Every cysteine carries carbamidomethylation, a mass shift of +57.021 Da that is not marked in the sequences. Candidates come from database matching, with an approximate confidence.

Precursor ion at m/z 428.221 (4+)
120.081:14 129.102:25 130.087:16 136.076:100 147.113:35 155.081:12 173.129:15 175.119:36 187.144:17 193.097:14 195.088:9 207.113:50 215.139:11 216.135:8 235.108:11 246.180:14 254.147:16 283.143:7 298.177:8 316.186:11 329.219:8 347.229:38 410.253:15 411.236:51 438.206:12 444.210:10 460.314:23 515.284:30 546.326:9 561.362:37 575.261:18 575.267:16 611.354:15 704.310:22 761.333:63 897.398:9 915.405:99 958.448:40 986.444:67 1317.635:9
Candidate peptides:
* HGATAHEGPGAYTITVK: secure, 99%
Elemental formula: C75H116N22O24
Share of listed intensity explained: 75%
Cleavages seen: 12 of 16
Order not shown by the fragments: H1-G2, A3-A5, P9-G10
Identified fragments: y1-H2O (129.102); y1-NH3 (130.087); immonium Y (136.076); y1 (147.113); internal GP (155.081); internal TI-CO (187.144); b2 (195.088); internal AY-CO (207.113); internal TI (215.139); internal AY (235.108); y2 (246.180); internal TIT-H2O (298.177); internal TIT (316.186); y3-H2O (329.219); y3 (347.229); b5 (438.206); y4 (460.314); y5 (561.362); b12²⁺ (575.261); b6 (575.267); b7 (704.310); b8 (761.333); b10-H2O (897.398); b10 (915.405); a11 (958.448); b11 (986.444)

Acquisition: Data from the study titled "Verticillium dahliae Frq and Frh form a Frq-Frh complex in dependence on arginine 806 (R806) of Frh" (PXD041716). The analysed material came from Verticillium dahliae JR2. Experimental condition: strain: JR2; material: mycelium; medium: simulated xylem medium; time: 2 days; extract: GFP pull-down eluate. Digestion enzyme: trypsin. Data were collected on Q Exactive HF. Fragments with a clear isotope pattern were recalculated as singly charged ions.